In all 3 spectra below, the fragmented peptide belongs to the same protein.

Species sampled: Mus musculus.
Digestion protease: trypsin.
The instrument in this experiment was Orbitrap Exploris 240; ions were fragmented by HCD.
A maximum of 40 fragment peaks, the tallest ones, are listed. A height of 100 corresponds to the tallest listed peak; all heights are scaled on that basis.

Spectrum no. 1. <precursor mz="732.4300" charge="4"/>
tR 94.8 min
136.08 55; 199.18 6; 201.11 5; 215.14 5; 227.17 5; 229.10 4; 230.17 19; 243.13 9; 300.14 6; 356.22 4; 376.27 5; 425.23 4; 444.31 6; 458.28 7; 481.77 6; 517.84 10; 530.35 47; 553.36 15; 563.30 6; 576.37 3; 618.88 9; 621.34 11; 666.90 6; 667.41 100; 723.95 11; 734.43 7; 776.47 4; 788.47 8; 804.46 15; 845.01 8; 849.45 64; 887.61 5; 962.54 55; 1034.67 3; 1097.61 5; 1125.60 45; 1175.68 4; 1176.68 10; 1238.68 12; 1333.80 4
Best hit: [+229.1629]-LDYIDLYIIELPMAFK[+229.1629]PGK[+229.1629]
Match confidence: confident, 99%
Next best: none
Assignments:
* 376.27 = y1 +K[+229.1629]
* 530.35 = y3 +PG
* 887.61 = y4 +K[+229.1629]
* 444.31 = y4++
* 1034.67 = y5 +F
* 517.84 = y5++
* 553.36 = y6++ +A
* 618.88 = y7++ +M
* 1333.80 = y8 +P
* 667.41 = y8++
* 723.95 = y9++ +L
* 788.47 = y10++ +E
* 845.01 = y11++ +I
* 458.28 = b2 +[+229.1629]-LD
* 621.34 = b3 +Y
* 734.43 = b4 +I
* 849.45 = b5 +D
* 962.54 = b6 +L
* 1125.60 = b7 +Y
* 1238.68 = b8 +I
* 1097.61 = a7
* 199.18 = int II-CO
* 201.11 = int PM-CO
* 215.14 = int IE-CO
* 227.17 = int II
* 229.10 = int PM
* 243.13 = int IE
* 300.14 = int PMA
* 356.22 = int IIE
* 576.37 = int AFK[+229.1629]
* 804.46 = int PMAFK[+229.1629]
* 136.08 = imm. Y
* 230.17 = intact tag

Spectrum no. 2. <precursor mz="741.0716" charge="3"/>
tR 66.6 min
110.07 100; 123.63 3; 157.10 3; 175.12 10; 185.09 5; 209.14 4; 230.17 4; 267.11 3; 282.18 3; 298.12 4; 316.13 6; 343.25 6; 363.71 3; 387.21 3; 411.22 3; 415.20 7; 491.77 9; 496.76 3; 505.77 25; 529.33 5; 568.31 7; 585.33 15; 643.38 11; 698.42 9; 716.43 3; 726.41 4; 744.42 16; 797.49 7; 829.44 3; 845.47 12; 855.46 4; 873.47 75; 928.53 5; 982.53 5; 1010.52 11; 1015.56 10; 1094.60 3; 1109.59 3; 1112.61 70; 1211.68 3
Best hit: [+229.1629]-LWNTEHVPSMVLPALER
Match confidence: confident, 99%
Next best: none
Assignments:
* 175.12 = y1 +R
* 585.33 = y5
* 698.42 = y6 +L
* 797.49 = y7 +V
* 928.53 = y8 +M
* 1015.56 = y9 +S
* 1112.61 = y10 +P
* 1211.68 = y11 +V
* 343.25 = b1 +[+229.1629]-L
* 529.33 = b2 +W
* 643.38 = b3 +N
* 744.42 = b4 +T
* 873.47 = b5 +E
* 1010.52 = b6 +H
* 505.77 = b6++
* 1109.59 = b7 +V
* 568.31 = y5-NH3
* 1094.60 = y10-H2O
* 726.41 = b4-H2O
* 855.46 = b5-H2O
* 496.76 = b6-H2O++
* 716.43 = a4
* 845.47 = a5
* 982.53 = a6
* 157.10 = int PS-CO
* 185.09 = int PS
* 267.11 = int EH
* 282.18 = int LPA
* 298.12 = int PSM-H2O
* 316.13 = int PSM
* 411.22 = int PALE
* 415.20 = int VPSM
* 110.07 = imm. H
* 230.17 = intact tag

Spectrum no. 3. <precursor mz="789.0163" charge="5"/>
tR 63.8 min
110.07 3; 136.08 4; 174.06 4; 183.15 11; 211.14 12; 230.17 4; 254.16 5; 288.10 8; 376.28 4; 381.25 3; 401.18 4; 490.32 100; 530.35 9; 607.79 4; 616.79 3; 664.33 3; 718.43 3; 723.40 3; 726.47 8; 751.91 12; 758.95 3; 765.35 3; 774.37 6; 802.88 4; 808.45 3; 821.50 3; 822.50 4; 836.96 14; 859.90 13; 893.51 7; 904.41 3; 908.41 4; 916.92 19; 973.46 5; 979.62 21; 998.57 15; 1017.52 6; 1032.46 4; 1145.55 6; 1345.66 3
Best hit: [+42.0106]-MNLSAAHHQISLSDGNNIPLIGLGTYSDPRPVPGK[+229.1629]
Match confidence: confident, 99%
Next best: none
Assignments:
* 376.28 = y1 +K[+229.1629]
* 530.35 = y3 +PG
* 726.47 = y5 +PV
* 979.62 = y7 +PR
* 490.32 = y7++
* 723.40 = y11++
* 751.91 = y12++ +G
* 808.45 = y13++ +L
* 836.96 = y14++ +G
* 893.51 = y15++ +I
* 998.57 = y17++ +PL
* 174.06 = b1 +[+42.0106]-M
* 288.10 = b2 +N
* 401.18 = b3 +L
* 904.41 = b8
* 1032.46 = b9 +Q
* 1145.55 = b10 +I
* 616.79 = b11++ +S
* 1345.66 = b12 +L
* 774.37 = b14++ +SD
* 802.88 = b15++ +G
* 859.90 = b16++ +N
* 916.92 = b17++ +N
* 973.46 = b18++ +I
* 607.79 = b11-H2O++
* 664.33 = b12-H2O++
* 908.41 = b17-NH3++
* 183.15 = int IP-CO
* 211.14 = int IP
* 254.16 = int PR
* 381.25 = int PLIG
* 110.07 = imm. H
* 136.08 = imm. Y
* 230.17 = intact tag

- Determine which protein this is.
  Aldo-keto reductase family 1 member D1 (Akr1d1, Q8VCX1).

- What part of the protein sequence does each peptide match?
  MNLSAAHHQISLSDGNNIPLIGLGTYSDPRPVPGK (1-35), LWNTEHVPSMVLPALER (87-103), LDYIDLYIIELPMAFKPGK (110-128).

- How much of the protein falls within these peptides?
  That is 71 of 325 residues, so 22%.